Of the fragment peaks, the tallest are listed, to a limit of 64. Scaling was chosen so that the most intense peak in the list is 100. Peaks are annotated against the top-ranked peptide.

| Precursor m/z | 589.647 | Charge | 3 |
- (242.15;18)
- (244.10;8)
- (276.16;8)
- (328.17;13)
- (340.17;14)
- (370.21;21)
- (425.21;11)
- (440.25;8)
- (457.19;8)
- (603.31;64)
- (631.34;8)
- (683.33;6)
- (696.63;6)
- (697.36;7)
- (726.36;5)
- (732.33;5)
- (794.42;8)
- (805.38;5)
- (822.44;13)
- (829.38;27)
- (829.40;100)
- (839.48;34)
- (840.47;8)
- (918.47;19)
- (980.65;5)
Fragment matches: 276.16 y2 +EK, 829.40 y7, 242.15 b2 +LQ, 370.21 b3 +Q, 822.44 b7-NH3
Proposed peptide: LQQLLNEVPEPTEEK
Reliability: highly likely
Elemental formula: C77H127N19O28; Calculated mass: 1765.9098 Da; Explained intensity: 37%; Bond coverage: 4 of 14; Observed mass: 1765.919 Da

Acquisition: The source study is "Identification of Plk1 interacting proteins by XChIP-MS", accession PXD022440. Organism of origin: Xenopus laevis. The study asks which chromatin-bound and nuclear proteins interact with Polo-like kinase 1 during unperturbed DNA replication in Xenopus egg extracts. Sperm nuclei replicated in extract for 15 or 60 minutes were cross-linked, their chromatin was sheared, and it was immunoprecipitated with anti-Plk1 or pre-immune control serum before shotgun proteomics. Sample conditions: material: chromatin immunoprecipitate from sperm nuclei replicated in egg extract; extract: formaldehyde cross-linked chromatin immunoprecipitation, in-gel tryptic digest. Digest: trypsin. For these measurements the instrument was TripleTOF 4600.